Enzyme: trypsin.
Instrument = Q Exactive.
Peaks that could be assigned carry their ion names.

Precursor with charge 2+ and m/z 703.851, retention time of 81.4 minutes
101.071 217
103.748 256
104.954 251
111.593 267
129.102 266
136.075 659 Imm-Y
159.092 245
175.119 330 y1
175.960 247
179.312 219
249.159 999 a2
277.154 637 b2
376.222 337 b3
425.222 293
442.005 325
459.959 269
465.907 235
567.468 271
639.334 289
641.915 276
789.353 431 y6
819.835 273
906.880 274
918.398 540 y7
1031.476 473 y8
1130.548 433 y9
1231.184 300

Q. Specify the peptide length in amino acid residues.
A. A total of 11 residues.

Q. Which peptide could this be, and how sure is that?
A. YLVLEC(cam)VPEER, probability 99%

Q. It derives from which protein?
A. Transcription elongation regulator 1 (TCERG1, A0A671VM59), residues 903 to 913.

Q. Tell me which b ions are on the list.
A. b2 and b3.